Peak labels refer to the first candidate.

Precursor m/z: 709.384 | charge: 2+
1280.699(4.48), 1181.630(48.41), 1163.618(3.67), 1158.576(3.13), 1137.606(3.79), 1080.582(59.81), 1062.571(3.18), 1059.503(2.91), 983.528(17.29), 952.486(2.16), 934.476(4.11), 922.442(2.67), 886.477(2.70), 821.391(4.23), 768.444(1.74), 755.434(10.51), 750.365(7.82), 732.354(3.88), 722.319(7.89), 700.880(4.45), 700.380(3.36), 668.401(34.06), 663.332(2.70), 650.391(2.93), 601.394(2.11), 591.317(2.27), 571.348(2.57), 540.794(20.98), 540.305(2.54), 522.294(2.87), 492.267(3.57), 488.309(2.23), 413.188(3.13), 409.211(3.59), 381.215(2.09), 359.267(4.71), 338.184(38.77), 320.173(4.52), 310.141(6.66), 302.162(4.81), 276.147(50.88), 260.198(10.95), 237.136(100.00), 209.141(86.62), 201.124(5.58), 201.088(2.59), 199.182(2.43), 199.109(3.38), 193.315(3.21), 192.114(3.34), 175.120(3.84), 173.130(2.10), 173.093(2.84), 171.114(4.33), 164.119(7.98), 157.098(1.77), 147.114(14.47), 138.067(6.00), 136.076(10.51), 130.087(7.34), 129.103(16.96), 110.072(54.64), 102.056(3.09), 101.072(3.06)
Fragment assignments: 147.11 (y1) | 260.20 (y2) | 359.27 (y3) | 571.35 (y5) | 668.40 (y6) | 755.43 (y7) | 886.48 (y8) | 983.53 (y9) | 492.27 (y9^2+) | 1080.58 (y10) | 540.79 (y10^2+) | 1181.63 (y11) | 591.32 (y11^2+) | 1280.70 (y12) | 237.14 (b2) | 338.18 (b3) | 663.33 (b6) | 750.37 (b7) | 1059.50 (b10) | 1158.58 (b11) | 129.10 (y1-H2O) | 130.09 (y1-NH3) | 650.39 (y6-H2O) | 1062.57 (y10-H2O) | 1163.62 (y11-H2O) | 320.17 (b3-H2O) | 732.35 (b7-H2O) | 209.14 (a2) | 700.38 (parent-H2O^2+) | 171.11 (int TP-CO) | 173.13 (int VT-CO) | 199.11 (int TP) | 201.12 (int VT) | 310.14 (int PPD) | 409.21 (int PPDV) | 413.19 (int PPMS) | 522.29 (int PPDVL) | 110.07 (immonium H) | 700.88 (parent-H2O^2+ iso1)
Suggested sequence: HVTPPMSPPDVLK
Confidence in the match: high
Modified residues: none
Formula: C64H104N16O18S
Monoisotopic mass: 1416.7435 Da
Share of listed intensity explained: 81%
Cleavages seen: 11 of 12
From protein: Sulfide:quinone oxidoreductase, mitochondrial (SQOR, Q9Y6N5)
Organism: Homo sapiens

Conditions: In terms of species, the sample is from Homo sapiens. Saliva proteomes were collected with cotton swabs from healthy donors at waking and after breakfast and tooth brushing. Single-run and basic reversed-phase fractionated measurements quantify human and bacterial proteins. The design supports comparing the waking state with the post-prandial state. Fragmentation by HCD.